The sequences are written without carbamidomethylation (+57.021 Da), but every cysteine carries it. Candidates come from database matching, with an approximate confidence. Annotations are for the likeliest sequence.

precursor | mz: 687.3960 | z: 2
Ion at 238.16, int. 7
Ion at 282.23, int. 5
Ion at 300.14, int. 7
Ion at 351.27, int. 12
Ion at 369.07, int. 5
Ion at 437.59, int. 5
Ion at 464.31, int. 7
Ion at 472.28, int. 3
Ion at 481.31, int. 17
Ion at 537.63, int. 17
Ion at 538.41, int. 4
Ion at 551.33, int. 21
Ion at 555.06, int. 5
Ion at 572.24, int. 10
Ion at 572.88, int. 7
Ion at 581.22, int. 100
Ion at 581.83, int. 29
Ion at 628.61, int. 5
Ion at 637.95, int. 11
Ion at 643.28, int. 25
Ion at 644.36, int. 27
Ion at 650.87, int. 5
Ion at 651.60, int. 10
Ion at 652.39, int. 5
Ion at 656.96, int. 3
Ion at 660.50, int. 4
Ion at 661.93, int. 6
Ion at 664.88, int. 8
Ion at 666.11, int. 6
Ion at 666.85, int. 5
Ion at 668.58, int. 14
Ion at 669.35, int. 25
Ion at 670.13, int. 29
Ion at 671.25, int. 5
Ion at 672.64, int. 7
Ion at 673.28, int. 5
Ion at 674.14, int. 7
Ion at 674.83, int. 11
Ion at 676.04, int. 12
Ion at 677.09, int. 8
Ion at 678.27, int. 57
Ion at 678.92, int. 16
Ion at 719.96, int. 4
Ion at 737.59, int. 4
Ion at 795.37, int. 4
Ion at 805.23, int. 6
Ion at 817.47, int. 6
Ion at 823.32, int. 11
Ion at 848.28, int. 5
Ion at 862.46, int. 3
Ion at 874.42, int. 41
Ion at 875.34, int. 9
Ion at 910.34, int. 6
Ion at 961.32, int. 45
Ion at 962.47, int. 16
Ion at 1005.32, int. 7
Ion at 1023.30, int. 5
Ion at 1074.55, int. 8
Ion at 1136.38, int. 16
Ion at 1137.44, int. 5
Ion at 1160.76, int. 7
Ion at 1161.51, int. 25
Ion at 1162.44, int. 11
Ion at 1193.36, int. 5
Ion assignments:
238.16: y2+ +GR(+6.02)
351.27: y3+ +I
464.31: y4+ +I
551.33: y5+ +S
817.47: y7+ +EH
874.42: y8+ +G
961.32: y9+ +S
481.31: y9++
1074.55: y10+ +L
537.63: y10++
1161.51: y11+ +S
581.22: y11++
637.95: y12++ +I
300.14: b3+ +VIS
823.32: b8+
910.34: b9+ +S
1023.30: b10+ +I
1136.38: b11+ +I
1193.36: b12+ +G
572.24: y11-H2O++
282.23: b3-H2O+
805.23: b8-H2O+
1005.32: b10-H2O+
795.37: a8+
678.27: prec-H2O++
875.34: y8+ isotope
962.47: y9+ isotope
1137.44: b11+ isotope
1162.44: y11+ isotope
Likeliest peptide: VISLSGEHSIIGR(+6.02) (near certain, 99%)
Intensity explained: 60%
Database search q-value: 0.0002
Taxon: Mus musculus
Measured neutral mass: 1372.777 Da
Stretches of unproven order: E7-H8

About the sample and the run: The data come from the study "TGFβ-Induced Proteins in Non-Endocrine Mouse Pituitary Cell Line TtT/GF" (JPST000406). The biological source of the sample is Mus musculus. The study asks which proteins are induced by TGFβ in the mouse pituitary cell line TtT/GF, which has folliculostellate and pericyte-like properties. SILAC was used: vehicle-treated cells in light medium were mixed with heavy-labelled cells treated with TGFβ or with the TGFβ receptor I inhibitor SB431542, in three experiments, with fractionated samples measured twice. Experimental condition: strain: TtT/GF; material: cultured cells; silac mix: vehicle (light) and TGFβ (heavy); fraction: fraction 16. Digested with trypsin. Instrument | LTQ Orbitrap. MS2 resolution: low (0.5 m/z tolerance).